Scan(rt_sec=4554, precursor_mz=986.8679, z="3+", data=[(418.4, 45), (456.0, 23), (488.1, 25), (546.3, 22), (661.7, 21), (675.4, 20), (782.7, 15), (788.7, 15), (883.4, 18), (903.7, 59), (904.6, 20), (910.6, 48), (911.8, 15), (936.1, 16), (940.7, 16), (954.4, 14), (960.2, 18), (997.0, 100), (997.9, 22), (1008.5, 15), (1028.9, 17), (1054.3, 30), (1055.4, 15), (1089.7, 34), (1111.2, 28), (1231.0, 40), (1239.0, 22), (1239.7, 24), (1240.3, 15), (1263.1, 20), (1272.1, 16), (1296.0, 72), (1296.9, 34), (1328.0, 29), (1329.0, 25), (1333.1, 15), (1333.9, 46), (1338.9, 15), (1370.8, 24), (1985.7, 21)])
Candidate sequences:
1. (itraq8)-LQELDGELEAALGLLDAIM(ox)TRNPR [90%]
Elemental formula: C120[13C]7H216N35[15N]O42S
Monoisotopic mass: 2957.5799 Da
Mass error: +0.7 ppm
Measured neutral mass: 2957.582 Da
Order not fixed by the main ion series: D5-D16, A17-R24
Peak annotations:
418.4,b1
488.1,y8²⁺
546.3,b2
675.4,b3
788.7,b4
903.7,y7 or b5
1028.9,y19²⁺ or b17²⁺
1089.7,y9 or b7

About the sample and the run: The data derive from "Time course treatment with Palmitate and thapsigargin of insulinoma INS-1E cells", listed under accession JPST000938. Taxonomy: Rattus rattus. Digested with trypsin. Spectra were recorded on LTQ Orbitrap Velos using CID fragmentation. Fragments were measured at unit resolution, so match them within 0.5 m/z.